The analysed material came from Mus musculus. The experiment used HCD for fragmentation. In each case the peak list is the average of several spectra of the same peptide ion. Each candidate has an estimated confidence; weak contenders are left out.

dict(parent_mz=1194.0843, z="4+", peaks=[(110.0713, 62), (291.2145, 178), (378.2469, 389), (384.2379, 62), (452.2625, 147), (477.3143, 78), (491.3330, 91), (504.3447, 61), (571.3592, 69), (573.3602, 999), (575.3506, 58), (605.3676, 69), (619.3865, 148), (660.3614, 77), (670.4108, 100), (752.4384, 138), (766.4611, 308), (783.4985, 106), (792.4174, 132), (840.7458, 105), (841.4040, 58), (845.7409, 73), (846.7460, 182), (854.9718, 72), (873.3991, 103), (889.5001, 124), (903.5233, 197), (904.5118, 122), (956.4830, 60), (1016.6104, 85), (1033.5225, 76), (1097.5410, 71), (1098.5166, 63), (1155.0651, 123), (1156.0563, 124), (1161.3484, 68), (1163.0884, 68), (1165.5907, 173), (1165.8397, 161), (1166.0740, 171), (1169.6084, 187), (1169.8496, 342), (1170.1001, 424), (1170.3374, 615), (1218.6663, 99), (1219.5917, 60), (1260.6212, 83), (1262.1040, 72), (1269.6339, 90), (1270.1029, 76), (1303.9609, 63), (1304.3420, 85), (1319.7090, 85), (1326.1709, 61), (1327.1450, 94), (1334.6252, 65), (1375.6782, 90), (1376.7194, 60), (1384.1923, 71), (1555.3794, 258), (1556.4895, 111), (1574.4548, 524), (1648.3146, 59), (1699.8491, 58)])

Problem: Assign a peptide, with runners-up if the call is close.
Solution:
#1 [iTRAQ4plex]-SK[iTRAQ4plex]S[Phospho]PPPPEEEAK[iTRAQ4plex]DEEEDQTLVNLDTYTSDLHFQISK[iTRAQ4plex] [firm, 98%]

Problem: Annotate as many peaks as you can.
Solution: y1 (291.21), y2 (378.25), y3 (491.33), y4 (619.39), y5 (766.46), y6 (903.52), y6(2+) (452.26), y7 (1016.61), y9 (1218.67), y10 (1319.71), y10(2+) (660.36), y12(2+) (792.42), b2 (504.34), b18(3+) (845.74), y13-17(2+) (841.40), b3-98 (573.36), b4-98 (670.41), b5-98(2+) (384.24), b16-98(2+) (1097.54), b17-98(2+) (1155.07), b19-98(2+) (1269.63), b20-98(2+) (1326.17), b21-98(2+) (1375.68), precursor-98(4+) (1169.61), H immonium (110.07), y6 iso1 (904.51), precursor-98(4+) iso1 (1169.85), precursor-98(4+) iso2 (1170.10), precursor-98(4+) iso3 (1170.34)

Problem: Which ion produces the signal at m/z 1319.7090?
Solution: At m/z 1319.7090: y10, corresponding to the last 10 residues (TSDLHFQISK), charge 1+.

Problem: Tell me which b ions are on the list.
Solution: b2 and b18.